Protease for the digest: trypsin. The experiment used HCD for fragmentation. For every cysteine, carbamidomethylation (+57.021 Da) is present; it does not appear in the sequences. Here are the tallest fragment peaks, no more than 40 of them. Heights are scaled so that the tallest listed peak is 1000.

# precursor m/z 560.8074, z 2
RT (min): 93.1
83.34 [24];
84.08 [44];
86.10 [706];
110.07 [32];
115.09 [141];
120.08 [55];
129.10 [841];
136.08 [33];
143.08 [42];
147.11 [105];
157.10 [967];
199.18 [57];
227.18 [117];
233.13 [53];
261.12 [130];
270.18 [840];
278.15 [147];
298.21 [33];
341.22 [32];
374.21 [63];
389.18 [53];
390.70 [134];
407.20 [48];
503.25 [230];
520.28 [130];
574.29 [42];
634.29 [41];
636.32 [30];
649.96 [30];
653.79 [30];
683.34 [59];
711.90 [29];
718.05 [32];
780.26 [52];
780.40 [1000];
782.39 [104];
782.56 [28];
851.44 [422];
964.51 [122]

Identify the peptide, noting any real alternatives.
1. (carb)-ILAPYLEMK: firm

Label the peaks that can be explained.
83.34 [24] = n/a;
84.08 [44] = Imm-K-NH3;
86.10 [706] = Imm-L/I;
110.07 [32] = n/a;
115.09 [141] = n/a;
120.08 [55] = n/a;
129.10 [841] = a_1+;
136.08 [33] = Imm-Y;
143.08 [42] = n/a;
147.11 [105] = y_1+;
157.10 [967] = b_1+;
199.18 [57] = n/a;
227.18 [117] = n/a;
233.13 [53] = n/a;
261.12 [130] = y_2-NH3+;
270.18 [840] = b_2+;
278.15 [147] = y_2+;
298.21 [33] = n/a;
341.22 [32] = b_3+;
374.21 [63] = internal PYL;
389.18 [53] = y_3-H2O+;
390.70 [134] = y_6++;
407.20 [48] = y_3+;
503.25 [230] = y_4-NH3+;
520.28 [130] = y_4+;
574.29 [42] = n/a;
634.29 [41] = n/a;
636.32 [30] = n/a;
649.96 [30] = n/a;
653.79 [30] = n/a;
683.34 [59] = y_5+;
711.90 [29] = n/a;
718.05 [32] = n/a;
780.26 [52] = n/a;
780.40 [1000] = y_6+;
782.39 [104] = n/a;
782.56 [28] = n/a;
851.44 [422] = y_7+;
964.51 [122] = y_8+

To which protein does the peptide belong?
THO complex subunit 1 (THOC1, Q96FV9), residues 587 to 595.

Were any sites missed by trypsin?
None.

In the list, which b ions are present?
b1, b2 and b3.

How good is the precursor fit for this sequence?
+0.4 ppm, based on a calculated m/z of 560.8072.